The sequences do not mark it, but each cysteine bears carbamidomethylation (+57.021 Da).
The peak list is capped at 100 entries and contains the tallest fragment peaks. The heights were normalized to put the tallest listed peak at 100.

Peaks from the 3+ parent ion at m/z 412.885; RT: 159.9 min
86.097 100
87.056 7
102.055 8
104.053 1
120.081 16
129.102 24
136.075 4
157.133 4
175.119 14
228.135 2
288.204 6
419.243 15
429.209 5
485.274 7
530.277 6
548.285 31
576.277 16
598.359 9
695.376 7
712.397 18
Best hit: KNADFLEMLR
P(correct): 99%
Formula: C54H89N15O16S
Calculated mass: 1235.6332 Da
Backbone bonds with an ion: 6 of 9
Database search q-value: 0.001
Residues whose order the peaks leave open: K1-D4
Matched peaks: L/I immonium (86.10) | N immonium (87.06) | E immonium (102.06) | M immonium (104.05) | F immonium (120.08) | y1+ (175.12) | y2+ (288.20) | y3+ (419.24) | b4+ (429.21) | y4-H2O+ (530.28) | y4+ (548.29) | b5+ (576.28)

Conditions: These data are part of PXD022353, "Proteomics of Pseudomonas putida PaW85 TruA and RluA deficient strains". The sample originates from Pseudomonas putida KT2440. Experimental condition: strain: PaW85 (KT2440 isogenic); material: whole cells; genotype: wild type; medium: M9 glucose + casamino acids; time: mid-log phase. Enzyme used for proteolysis: trypsin. Note that the instrument was LTQ Orbitrap XL.